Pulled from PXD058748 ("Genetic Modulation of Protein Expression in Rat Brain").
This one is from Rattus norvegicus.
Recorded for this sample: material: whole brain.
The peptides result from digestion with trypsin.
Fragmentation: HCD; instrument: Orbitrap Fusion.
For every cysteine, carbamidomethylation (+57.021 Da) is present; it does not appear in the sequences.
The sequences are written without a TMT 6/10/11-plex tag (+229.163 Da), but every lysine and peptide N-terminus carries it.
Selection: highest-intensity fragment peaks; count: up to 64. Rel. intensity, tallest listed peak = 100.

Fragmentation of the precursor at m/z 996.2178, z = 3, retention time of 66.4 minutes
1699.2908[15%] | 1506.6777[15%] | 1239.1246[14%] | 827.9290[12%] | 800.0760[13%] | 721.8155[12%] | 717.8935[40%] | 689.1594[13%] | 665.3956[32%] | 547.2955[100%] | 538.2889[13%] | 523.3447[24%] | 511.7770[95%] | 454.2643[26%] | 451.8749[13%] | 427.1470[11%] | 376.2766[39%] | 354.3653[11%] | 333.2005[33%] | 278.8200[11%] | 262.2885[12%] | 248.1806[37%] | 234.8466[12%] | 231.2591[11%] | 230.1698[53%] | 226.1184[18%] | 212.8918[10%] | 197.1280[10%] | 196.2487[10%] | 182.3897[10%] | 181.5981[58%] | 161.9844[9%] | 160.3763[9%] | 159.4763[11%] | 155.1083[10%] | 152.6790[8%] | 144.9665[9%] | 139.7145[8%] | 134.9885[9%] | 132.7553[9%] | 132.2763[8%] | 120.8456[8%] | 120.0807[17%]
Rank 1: LGQHIEDALLDVASLFQAGQQFK
Est. probability: 0.90
Close rivals: nothing close
Calculated mass: 2985.6330 Da
Error: -0.5 ppm
Matched intensity: 52%
Bond coverage: 7 of 22
Taxon: Rattus norvegicus
Residues the ladder does not order: L1-H4, I5-E6, L9-D11, V12-Q21
Peak assignments:
y(1) 376.2766
y(2) 523.3447
b(4) 665.3956
b(4)²⁺ 333.2005
b(6)²⁺ 454.2643
b(7)²⁺ 511.7770
b(8)²⁺ 547.2955
b(11)²⁺ 717.8935
b(8)-H2O²⁺ 538.2889
immonium F 120.0807
cleaved tag 230.1698